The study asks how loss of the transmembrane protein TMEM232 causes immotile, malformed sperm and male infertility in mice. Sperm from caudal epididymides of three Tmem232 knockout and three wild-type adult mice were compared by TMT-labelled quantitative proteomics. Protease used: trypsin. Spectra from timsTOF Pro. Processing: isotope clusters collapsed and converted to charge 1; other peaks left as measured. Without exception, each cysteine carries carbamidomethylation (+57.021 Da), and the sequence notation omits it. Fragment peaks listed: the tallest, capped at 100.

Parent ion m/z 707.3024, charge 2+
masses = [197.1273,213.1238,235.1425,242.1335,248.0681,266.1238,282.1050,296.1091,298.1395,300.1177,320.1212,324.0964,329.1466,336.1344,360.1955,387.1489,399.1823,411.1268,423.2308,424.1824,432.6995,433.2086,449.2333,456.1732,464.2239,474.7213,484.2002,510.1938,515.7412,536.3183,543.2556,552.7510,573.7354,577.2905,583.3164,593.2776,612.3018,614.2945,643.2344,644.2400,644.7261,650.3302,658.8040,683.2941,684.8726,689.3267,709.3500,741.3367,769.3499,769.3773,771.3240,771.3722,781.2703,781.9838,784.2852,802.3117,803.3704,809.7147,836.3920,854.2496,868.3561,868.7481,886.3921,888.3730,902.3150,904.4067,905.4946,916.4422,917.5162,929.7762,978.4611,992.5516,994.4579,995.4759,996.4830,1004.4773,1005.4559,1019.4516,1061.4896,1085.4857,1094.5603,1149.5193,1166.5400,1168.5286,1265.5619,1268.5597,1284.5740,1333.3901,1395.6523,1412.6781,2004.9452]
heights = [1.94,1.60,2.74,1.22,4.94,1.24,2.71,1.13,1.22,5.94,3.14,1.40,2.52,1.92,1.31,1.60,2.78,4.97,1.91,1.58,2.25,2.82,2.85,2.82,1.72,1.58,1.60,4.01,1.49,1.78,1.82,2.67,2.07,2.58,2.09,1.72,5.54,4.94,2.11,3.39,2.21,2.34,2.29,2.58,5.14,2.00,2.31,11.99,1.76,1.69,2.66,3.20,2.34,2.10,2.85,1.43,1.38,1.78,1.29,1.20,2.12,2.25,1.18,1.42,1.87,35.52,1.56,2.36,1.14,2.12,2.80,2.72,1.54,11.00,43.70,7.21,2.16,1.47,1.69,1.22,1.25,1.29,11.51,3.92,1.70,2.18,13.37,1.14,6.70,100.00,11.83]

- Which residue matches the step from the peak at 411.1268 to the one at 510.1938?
  Between the peaks lies a gap of 99.0670, matching valine (V), for which the residue mass is 99.0684.

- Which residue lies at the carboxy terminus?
  Residue: lysine (K).

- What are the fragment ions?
  449.2333 is y4, 612.3018 is y5 +Y, 741.3367 is y6 +E, 904.4067 is y7 +Y, 1166.5400 is y9 +YV, 248.0681 is b2 +SC, 411.1268 is b3 +Y, 510.1938 is b4 +V, 802.3117 is b6 +YE, 298.1395 is y5-NH3++, 886.3921 is y7-H2O, 1149.5193 is y9-NH3, 784.2852 is b6-H2O, 456.1732 is internal YEY

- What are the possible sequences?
  SCYVYEYQSSK 99%

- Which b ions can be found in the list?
  b2, b3, b4 and b6.

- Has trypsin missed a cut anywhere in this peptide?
  No site was missed.

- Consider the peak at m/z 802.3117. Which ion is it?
  The peak at m/z 802.3117 belongs to b6, i.e. the first 6 residues (SCYVYE), charge 1+.